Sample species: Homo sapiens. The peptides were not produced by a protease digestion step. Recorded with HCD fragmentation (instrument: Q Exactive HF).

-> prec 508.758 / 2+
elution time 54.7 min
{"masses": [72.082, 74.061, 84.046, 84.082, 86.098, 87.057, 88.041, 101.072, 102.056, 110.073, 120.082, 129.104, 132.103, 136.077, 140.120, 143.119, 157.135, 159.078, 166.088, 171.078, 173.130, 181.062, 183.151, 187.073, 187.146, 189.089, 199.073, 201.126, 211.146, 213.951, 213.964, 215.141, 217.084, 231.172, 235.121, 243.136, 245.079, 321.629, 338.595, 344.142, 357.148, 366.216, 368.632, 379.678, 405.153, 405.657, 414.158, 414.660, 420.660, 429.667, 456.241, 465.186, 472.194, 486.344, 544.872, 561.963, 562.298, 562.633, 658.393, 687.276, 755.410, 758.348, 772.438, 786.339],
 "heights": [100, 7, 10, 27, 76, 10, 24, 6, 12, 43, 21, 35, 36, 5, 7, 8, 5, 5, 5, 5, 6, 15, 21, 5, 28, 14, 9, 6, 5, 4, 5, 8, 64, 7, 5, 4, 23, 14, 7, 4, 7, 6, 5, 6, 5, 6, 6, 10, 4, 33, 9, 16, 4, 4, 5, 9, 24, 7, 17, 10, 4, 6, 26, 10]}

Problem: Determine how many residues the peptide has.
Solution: 9 amino acid residues.

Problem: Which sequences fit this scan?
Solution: DENGDRVVL
ID confidence: almost certain, 99%
Could also be: -

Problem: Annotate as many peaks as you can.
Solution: 72.082 imm(V), 84.046 imm(E-H2O), 86.098 imm(L/I), 87.057 imm(N), 88.041 a1, 102.056 imm(E), 132.103 y1, 217.084 a2, 231.172 y2, 245.079 b2, 344.142 b6++, 486.344 y4, 658.393 y6, 687.276 b6, 755.410 y7-NH3, 758.348 a7, 772.438 y7, 786.339 b7